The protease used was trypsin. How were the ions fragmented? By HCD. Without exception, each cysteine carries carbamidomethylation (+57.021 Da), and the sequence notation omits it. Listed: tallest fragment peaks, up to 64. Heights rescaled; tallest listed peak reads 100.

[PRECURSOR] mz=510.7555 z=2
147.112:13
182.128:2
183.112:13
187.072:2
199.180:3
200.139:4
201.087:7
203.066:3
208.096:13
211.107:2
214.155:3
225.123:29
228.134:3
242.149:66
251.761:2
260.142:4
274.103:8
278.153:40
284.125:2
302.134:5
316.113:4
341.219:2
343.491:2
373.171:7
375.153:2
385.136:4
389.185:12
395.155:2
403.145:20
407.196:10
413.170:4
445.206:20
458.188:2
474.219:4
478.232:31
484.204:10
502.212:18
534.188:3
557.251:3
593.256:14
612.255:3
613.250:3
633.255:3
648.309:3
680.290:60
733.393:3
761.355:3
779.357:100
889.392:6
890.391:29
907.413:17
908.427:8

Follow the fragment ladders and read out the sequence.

A precursor at m/z 510.7555 with charge 2+ means a neutral mass of 1019.496 Da.

The y ions, taken from the C-terminus, build up from water plus a proton (19.018):
y1 147.112: +128.094 = K
y2 278.153: +131.041 = M
y3 407.196: +129.043 = E
y4 478.232: +71.036 = A
y5 593.256: +115.024 = D
y6 680.290: +87.034 = S
y7 779.357: +99.067 = V
y8 907.413: +128.056 = Q
Gap from the last y ion to MH+: 113.09 = L/I

For the b series, read from the N-terminus and start from a proton (1.007):
b2 242.149: +241.142 = a gap (could be L/I + Q, in either order)
b3 341.219: +99.070 = V

matched_peptide = IQVSDAEMK; calculated_mass = 1019.496 Da. Telling L from I takes more than these masses.

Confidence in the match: 0.99
Explained peaks: 147.112 -> y1; 187.072 -> DA internal; 200.139 -> QV-CO internal; 201.087 -> AE internal; 203.066 -> SD internal; 214.155 -> a2; 225.123 -> b2-NH3; 228.134 -> QV internal; 242.149 -> b2; 260.142 -> y2-H2O; 274.103 -> SDA internal; 278.153 -> y2; 284.125 -> VSD-H2O internal; 302.134 -> VSD internal; 316.113 -> DAE internal; 341.219 -> b3; 373.171 -> VSDA internal; 389.185 -> y3-H2O; 403.145 -> SDAE internal; 407.196 -> y3; 445.206 -> y8-H2O^2; 478.232 -> y4; 593.256 -> y5; 680.290 -> y6; 761.355 -> y7-H2O; 779.357 -> y7; 890.391 -> y8-NH3; 907.413 -> y8